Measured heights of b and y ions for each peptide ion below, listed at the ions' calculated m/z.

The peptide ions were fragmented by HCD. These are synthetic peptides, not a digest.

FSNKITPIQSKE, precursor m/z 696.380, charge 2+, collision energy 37
148.060[7] "y1" | 235.108[26] "b2" | 276.155[53] "y2" | 349.151[16] "b3" | 363.187[50] "y3" |
394.719[9] "b7 2+" | 477.246[26] "b4" | 491.246[36] "y4" | 590.330[58] "b5" | 604.330[10] "y5" |
622.854[4] "b11 2+" | 691.377[55] "b6" | 701.383[100] "y6" | 788.430[7] "b7" | 802.430[67] "y7" |
901.514[20] "b8" | 915.515[29] "y8" | 1029.573[6] "b9" | 1043.609[14] "y9" | 1157.652[7] "y10"

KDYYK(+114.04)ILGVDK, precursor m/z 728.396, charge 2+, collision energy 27
147.113[45] "y1" | 244.129[45] "b2" | 262.140[100] "y2" | 361.208[19] "y3" | 407.193[18] "b3" |
418.230[100] "y4" | 531.314[61] "y5" | 548.295[5] "b8 2+" | 570.256[12] "b4" | 597.830[8] "b9 2+" |
606.835[13] "y9 2+" | 644.398[49] "y6" | 655.343[8] "b10 2+" | 664.348[16] "y10 2+" | 812.394[36] "b5" |
886.536[44] "y7" | 925.478[50] "b6" | 1038.562[68] "b7" | 1049.599[38] "y8" | 1095.583[22] "b8" |
1194.652[63] "b9" | 1212.662[59] "y9" | 1309.679[36] "b10" | 1327.689[84] "y10"

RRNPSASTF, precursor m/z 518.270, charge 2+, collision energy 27
166.086[50] "y1" | 267.134[51] "y2" | 313.210[26] "b2" | 341.691[23] "b6 2+" | 354.166[13] "y3" |
385.207[43] "b7 2+" | 427.252[68] "b3" | 435.731[100] "b8 2+" | 609.288[98] "y6" | 723.331[21] "y7" |
879.432[14] "y8"

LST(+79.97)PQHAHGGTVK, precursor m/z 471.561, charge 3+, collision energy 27
147.113[9] "y1" | 201.123[13] "b2" | 246.181[2] "y2" | 299.669[4] "y6 2+" | 335.188[4] "y7 2+" |
382.137[9] "b3" | 403.717[10] "y8 2+" | 408.176[1] "b7 2+" | 461.272[11] "y5" | 467.746[5] "y9 2+" |
476.705[1] "b8 2+" | 516.273[100] "y10 2+" | 598.331[9] "y6" | 606.780[12] "y11 2+" | 633.785[2] "b12 2+" |
650.296[59] "y12 2+" | 669.368[8] "y7" | 806.427[15] "y8" | 934.485[1] "y9"

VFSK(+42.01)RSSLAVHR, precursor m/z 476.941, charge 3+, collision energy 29
175.119[8] "y1" | 247.144[6] "b2" | 312.178[2] "y2" | 411.246[4] "y3" | 463.270[2] "y8 2+" |
482.283[8] "y4" | 548.323[6] "y9 2+" | 591.839[100] "y10 2+" | 595.367[3] "y5" | 665.373[68] "y11 2+"

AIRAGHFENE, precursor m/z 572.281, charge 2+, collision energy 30
148.060[7] "y1" | 185.128[3] "b2" | 262.103[42] "y2" | 303.677[25] "b6 2+" | 341.230[11] "b3" |
377.211[41] "b7 2+" | 391.146[10] "y3" | 412.267[4] "b4" | 441.733[100] "b8 2+" | 469.288[7] "b5" |
498.754[76] "b9 2+" | 538.214[5] "y4" | 606.347[79] "b6" | 675.273[4] "y5" | 753.415[26] "b7" |
803.332[4] "y7" | 882.458[36] "b8" | 959.433[6] "y8"